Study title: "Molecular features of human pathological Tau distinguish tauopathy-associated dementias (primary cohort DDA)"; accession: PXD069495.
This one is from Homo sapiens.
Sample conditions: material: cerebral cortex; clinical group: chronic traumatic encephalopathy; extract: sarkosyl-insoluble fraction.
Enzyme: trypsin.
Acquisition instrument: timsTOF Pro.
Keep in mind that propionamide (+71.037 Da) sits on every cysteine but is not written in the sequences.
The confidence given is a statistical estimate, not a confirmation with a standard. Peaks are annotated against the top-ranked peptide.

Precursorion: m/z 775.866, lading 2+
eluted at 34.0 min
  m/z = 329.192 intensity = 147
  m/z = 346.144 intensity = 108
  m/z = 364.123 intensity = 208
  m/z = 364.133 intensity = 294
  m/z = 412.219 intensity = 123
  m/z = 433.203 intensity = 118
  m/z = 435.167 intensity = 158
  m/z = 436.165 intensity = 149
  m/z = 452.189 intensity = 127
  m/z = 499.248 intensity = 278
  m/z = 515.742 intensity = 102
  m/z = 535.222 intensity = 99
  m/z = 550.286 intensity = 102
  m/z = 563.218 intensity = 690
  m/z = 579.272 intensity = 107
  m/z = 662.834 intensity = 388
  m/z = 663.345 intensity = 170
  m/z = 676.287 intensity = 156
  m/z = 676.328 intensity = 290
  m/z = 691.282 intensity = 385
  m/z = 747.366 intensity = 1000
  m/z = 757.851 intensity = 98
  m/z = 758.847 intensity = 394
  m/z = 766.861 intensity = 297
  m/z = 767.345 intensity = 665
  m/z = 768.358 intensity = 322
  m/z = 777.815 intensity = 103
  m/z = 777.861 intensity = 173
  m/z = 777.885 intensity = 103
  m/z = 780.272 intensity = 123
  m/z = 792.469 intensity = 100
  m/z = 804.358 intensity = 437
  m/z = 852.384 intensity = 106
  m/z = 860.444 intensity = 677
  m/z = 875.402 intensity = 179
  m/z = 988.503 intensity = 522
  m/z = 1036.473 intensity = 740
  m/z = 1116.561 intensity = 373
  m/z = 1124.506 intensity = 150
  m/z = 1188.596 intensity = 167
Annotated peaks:
y3	433.203
y6	676.328
y7	747.366
y8	860.444
y9	988.503
y10	1116.561
y12(2+)	662.834
b3	364.123
b4	435.167
b5	563.218
b6	691.282
b7	804.358
b8	875.402
b10-17(2+)	515.742
a5	535.222
precursor-18(2+)	766.861
precursor-17(2+)	767.345
internal-DHAQ	452.189
Proposed peptide: [Gln->pyro-Glu]-QDHAQQLATAAEER, secure, 99%
Modified residues: cyclisation to pyroglutamate on the N-terminus
Molecular formula: C63H99N21O25
Share of listed intensity explained: 61%
Cleavages seen: 8 of 13
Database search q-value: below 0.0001
Neutral mass: 1549.717 Da
Stretches of unproven order: Q1-D2, T9-A11, E12-R14